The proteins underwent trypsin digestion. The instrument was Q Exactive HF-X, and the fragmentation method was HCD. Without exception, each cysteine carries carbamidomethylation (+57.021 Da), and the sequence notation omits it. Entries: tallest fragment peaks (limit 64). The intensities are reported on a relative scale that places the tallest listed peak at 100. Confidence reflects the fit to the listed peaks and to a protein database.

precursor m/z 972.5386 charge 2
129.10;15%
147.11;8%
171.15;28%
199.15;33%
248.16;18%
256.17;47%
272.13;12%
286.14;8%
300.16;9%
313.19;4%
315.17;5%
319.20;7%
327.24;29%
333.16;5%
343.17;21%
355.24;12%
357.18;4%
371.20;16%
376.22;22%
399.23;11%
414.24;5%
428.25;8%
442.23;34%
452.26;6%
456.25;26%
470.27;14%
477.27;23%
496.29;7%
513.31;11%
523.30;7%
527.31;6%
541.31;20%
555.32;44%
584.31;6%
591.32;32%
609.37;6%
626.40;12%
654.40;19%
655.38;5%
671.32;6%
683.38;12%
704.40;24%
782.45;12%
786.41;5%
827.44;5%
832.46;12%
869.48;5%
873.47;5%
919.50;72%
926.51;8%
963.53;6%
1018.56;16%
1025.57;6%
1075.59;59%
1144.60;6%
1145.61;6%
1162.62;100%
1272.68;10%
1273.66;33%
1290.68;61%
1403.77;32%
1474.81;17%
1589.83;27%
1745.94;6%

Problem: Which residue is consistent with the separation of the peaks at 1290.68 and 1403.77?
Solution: Difference 113.09, in line with leucine or isoleucine (L/I) (residue mass 113.08).

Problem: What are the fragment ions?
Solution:
  147.11 y1 +K
  248.16 y2 +T
  319.20 y3 +A
  376.22 y4 +G
  477.27 y5 +T
  591.32 y6 +N
  704.40 y7 +L
  832.46 y8 +Q
  919.50 y9 +S
  1018.56 y10 +V
  1075.59 y11 +G
  1162.62 y12 +S
  1290.68 y13 +Q
  1403.77 y14 +L
  1474.81 y15 +A
  1589.83 y16 +D
  1745.94 y18 +GV
  873.47 y18++
  199.15 b2 +VV
  256.17 b3 +G
  355.24 b4 +V
  470.27 b5 +D
  541.31 b6 +A
  654.40 b7 +L
  782.45 b8 +Q
  869.48 b9 +S
  926.51 b10 +G
  1025.57 b11 +V
  129.10 y1-H2O
  1144.60 y12-H2O
  1272.68 y13-H2O
  1273.66 y13-NH3
  452.26 b5-H2O
  523.30 b6-H2O
  171.15 a2
  327.24 a4
  513.31 a6
  963.53 parent-H2O++
  272.13 int(GVD)
  286.14 int(VDA)
  300.16 int(DAL)
  313.19 int(ALQ)
  315.17 int(VSQ)
  343.17 int(GVDA)
  371.20 int(VGVD)
  399.23 int(VDAL)
  1145.61 y12-H2O iso1

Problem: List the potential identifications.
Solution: VVGVDALQSGVSQLNTGATK (confidence 99%)

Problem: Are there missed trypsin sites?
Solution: None.

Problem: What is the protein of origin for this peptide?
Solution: DUF3533 domain-containing protein (CNY62_10270, A0A291C051, Brochothrix thermosphacta), residues 227 to 246; number of other genes with the same peptide: 1.

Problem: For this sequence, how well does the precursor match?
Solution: Calculated m/z: 972.5235; error: +15.6 ppm.